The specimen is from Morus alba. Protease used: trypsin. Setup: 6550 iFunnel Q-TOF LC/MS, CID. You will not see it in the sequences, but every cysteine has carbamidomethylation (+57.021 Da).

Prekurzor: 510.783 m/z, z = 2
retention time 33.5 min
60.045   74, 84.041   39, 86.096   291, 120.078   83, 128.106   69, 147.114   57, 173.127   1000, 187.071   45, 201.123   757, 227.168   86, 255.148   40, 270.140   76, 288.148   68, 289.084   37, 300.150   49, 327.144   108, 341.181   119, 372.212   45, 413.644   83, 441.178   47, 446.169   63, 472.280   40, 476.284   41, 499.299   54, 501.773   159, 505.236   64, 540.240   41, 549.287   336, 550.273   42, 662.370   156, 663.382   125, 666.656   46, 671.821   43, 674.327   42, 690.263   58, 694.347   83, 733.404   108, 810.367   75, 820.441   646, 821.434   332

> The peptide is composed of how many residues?
10 residues long.

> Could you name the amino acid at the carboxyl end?
The residue is lysine (K).

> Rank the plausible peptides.
SISAISSEVK - 99%

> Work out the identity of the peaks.
| m/z | ion |
|---|---|
| 147.114 | y1 |
| 549.287 | y5 |
| 662.370 | y6 |
| 733.404 | y7 |
| 820.441 | y8 |
| 201.123 | b2 |
| 472.280 | b5 |
| 270.140 | b3-H2O |
| 341.181 | b4-H2O |
| 60.045 | a1 |
| 173.127 | a2 |
| 501.773 | parent-H2O++ |
| 86.096 | imm L/I |